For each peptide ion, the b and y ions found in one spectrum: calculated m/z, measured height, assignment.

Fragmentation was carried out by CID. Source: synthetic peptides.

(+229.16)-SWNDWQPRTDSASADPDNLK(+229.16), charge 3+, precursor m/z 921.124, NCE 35
Masse 376.2757 Int. 8 "y1"
Masse 489.3598 Int. 2 "y2"
Masse 603.4027 Int. 16 "y3"
Masse 617.3245 Int. 2 "b3"
Masse 650.3253 Int. 1 "b8++"
Masse 731.8648 Int. 2 "y12++"
Masse 732.3514 Int. 32 "b4"
Masse 758.3625 Int. 15 "b10++"
Masse 801.8785 Int. 1 "b11++"
Masse 815.4824 Int. 58 "y5"
Masse 837.3971 Int. 1 "b12++"
Masse 858.4417 Int. 3 "y14++"
Masse 880.9131 Int. 2 "b13++"
Masse 973.9451 Int. 100 "b15++"
Masse 1015.5107 Int. 30 "y16++"
Masse 1046.4893 Int. 8 "b6"
Masse 1079.9850 Int. 13 "b17++"
Masse 1088.5785 Int. 1 "y8"
Masse 1137.0065 Int. 1 "b18++"
Masse 1193.5485 Int. 1 "b19++"
Masse 1223.0852 Int. 1 "y19++"
Masse 1246.6477 Int. 7 "y10"
Masse 1946.8831 Int. 1 "b15"

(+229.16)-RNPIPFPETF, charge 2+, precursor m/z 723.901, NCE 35
Masse 267.1339 Int. 11 "y2"
Masse 386.2713 Int. 11 "b1"
Masse 396.1765 Int. 3 "y3"
Masse 404.2556 Int. 14 "b5++"
Masse 477.7898 Int. 30 "b6++"
Masse 493.2293 Int. 57 "y4"
Masse 500.3142 Int. 15 "b2"
Masse 526.3162 Int. 19 "b7++"
Masse 590.8375 Int. 94 "b8++"
Masse 597.3670 Int. 8 "b3"
Masse 640.2977 Int. 18 "y5"
Masse 641.3613 Int. 50 "b9++"
Masse 710.4510 Int. 100 "b4"
Masse 737.3505 Int. 32 "y6"
Masse 807.5038 Int. 3 "b5"
Masse 850.4345 Int. 1 "y7"
Masse 947.4873 Int. 6 "y8"
Masse 954.5723 Int. 77 "b6"
Masse 1061.5303 Int. 2 "y9"
Masse 1180.6676 Int. 11 "b8"

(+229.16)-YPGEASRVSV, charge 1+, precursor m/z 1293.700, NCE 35
Masse 393.2336 Int. 22 "b1"
Masse 460.2878 Int. 4 "y4"
Masse 490.2863 Int. 2 "b2"
Masse 547.3077 Int. 15 "b3"
Masse 618.3569 Int. 90 "y6"
Masse 676.3503 Int. 41 "b4"
Masse 747.3875 Int. 36 "b5"
Masse 804.4210 Int. 3 "y8"
Masse 834.4195 Int. 18 "b6"
Masse 901.4738 Int. 93 "y9"
Masse 990.5206 Int. 100 "b7"
Masse 1089.5890 Int. 33 "b8"
Masse 1176.6211 Int. 55 "b9"

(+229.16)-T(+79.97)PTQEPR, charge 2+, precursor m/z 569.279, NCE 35
Masse 175.1190 Int. 9 "y1"
Masse 272.1717 Int. 68 "y2"
Masse 315.6639 Int. 1 "y5++"
Masse 364.1903 Int. 1 "y6++"
Masse 401.2143 Int. 7 "y3"
Masse 411.1842 Int. 52 "b1"
Masse 508.2370 Int. 6 "b2"
Masse 529.2729 Int. 92 "y4"
Masse 630.3206 Int. 1 "y5"
Masse 727.3734 Int. 100 "y6"
Masse 737.3433 Int. 4 "b4"
Masse 866.3858 Int. 47 "b5"
Masse 963.4386 Int. 4 "b6"

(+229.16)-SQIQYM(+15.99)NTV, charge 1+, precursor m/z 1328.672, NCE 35
Masse 445.2608 Int. 20 "b2"
Masse 558.3448 Int. 39 "b3"
Masse 643.2756 Int. 2 "y5"
Masse 686.4034 Int. 92 "b4"
Masse 771.3342 Int. 2 "y6"
Masse 849.4668 Int. 100 "b5"
Masse 884.4182 Int. 2 "y7"
Masse 996.5022 Int. 43 "b6"
Masse 1012.4768 Int. 4 "y8"
Masse 1110.5452 Int. 45 "b7"
Masse 1211.5928 Int. 74 "b8"

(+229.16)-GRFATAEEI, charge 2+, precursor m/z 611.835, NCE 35
Masse 381.7266 Int. 4 "b5++"
Masse 417.2452 Int. 5 "b6++"
Masse 443.2928 Int. 4 "b2"
Masse 481.7665 Int. 41 "b7++"
Masse 546.2878 Int. 100 "b8++"
Masse 562.2719 Int. 2 "y5"
Masse 590.3612 Int. 38 "b3"
Masse 833.4831 Int. 4 "b6"
Masse 962.5257 Int. 7 "b7"
Masse 1091.5682 Int. 4 "b8"

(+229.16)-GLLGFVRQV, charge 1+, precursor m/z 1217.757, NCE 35
Masse 400.2757 Int. 14 "b2"
Masse 402.2459 Int. 3 "y3"
Masse 501.3144 Int. 2 "y4"
Masse 513.3598 Int. 28 "b3"
Masse 570.3813 Int. 32 "b4"
Masse 648.3828 Int. 4 "y5"
Masse 705.4042 Int. 10 "y6"
Masse 717.4497 Int. 78 "b5"
Masse 816.5181 Int. 66 "b6"
Masse 818.4883 Int. 10 "y7"
Masse 931.5724 Int. 9 "y8"
Masse 972.6192 Int. 100 "b7"
Masse 1100.6777 Int. 55 "b8"

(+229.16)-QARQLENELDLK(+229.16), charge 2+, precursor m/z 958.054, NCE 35
Masse 358.2288 Int. 4 "b1"
Masse 376.2757 Int. 17 "y1"
Masse 429.2659 Int. 2 "b2"
Masse 478.2798 Int. 1 "b6++"
Masse 489.3598 Int. 100 "y2"
Masse 535.3012 Int. 2 "b7++"
Masse 585.3670 Int. 7 "b3"
Masse 601.8452 Int. 1 "y8++"
Masse 604.3867 Int. 10 "y3"
Masse 656.3646 Int. 2 "b9++"
Masse 713.8781 Int. 39 "b10++"
Masse 717.4708 Int. 13 "y4"
Masse 743.9250 Int. 4 "y10++"
Masse 770.4200 Int. 6 "b11++"
Masse 779.4435 Int. 6 "y11++"
Masse 826.5096 Int. 7 "b5"
Masse 846.5134 Int. 5 "y5"
Masse 1069.5952 Int. 5 "b7"
Masse 1089.5989 Int. 2 "y7"
Masse 1198.6378 Int. 16 "b8"
Masse 1202.6830 Int. 3 "y8"
Masse 1311.7218 Int. 8 "b9"
Masse 1330.7416 Int. 4 "y9"
Masse 1426.7488 Int. 91 "b10"
Masse 1539.8329 Int. 9 "b11"
Masse 1557.8798 Int. 5 "y11"

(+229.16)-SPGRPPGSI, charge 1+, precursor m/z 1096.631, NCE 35
Masse 317.2022 Int. 7 "b1"
Masse 373.2082 Int. 2 "y4"
Masse 414.2550 Int. 2 "b2"
Masse 470.2609 Int. 42 "y5"
Masse 471.2765 Int. 6 "b3"
Masse 626.3621 Int. 5 "y6"
Masse 627.3776 Int. 100 "b4"
Masse 683.3835 Int. 8 "y7"
Masse 724.4304 Int. 2 "b5"
Masse 780.4363 Int. 46 "y8"
Masse 821.4831 Int. 2 "b6"
Masse 878.5046 Int. 7 "b7"
Masse 965.5366 Int. 35 "b8"

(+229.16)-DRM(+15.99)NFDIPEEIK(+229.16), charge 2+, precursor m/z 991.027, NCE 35
Masse 345.1971 Int. 2 "b1"
Masse 376.2757 Int. 12 "y1"
Masse 489.3598 Int. 15 "y2"
Masse 501.2982 Int. 2 "b2"
Masse 618.4024 Int. 14 "y3"
Masse 747.4450 Int. 6 "y4"
Masse 762.3766 Int. 2 "b4"
Masse 803.3926 Int. 3 "b11++"
Masse 818.9319 Int. 43 "y11++"
Masse 844.4977 Int. 49 "y5"
Masse 909.4450 Int. 4 "b5"
Masse 957.5818 Int. 100 "y6"
Masse 1024.4719 Int. 65 "b6"
Masse 1072.6088 Int. 3 "y7"
Masse 1137.5560 Int. 22 "b7"
Masse 1219.6771 Int. 3 "y8"
Masse 1333.7201 Int. 2 "y9"
Masse 1363.6514 Int. 6 "b9"
Masse 1480.7555 Int. 2 "y10"
Masse 1492.6940 Int. 7 "b10"
Masse 1605.7781 Int. 7 "b11"
Masse 1636.8566 Int. 3 "y11"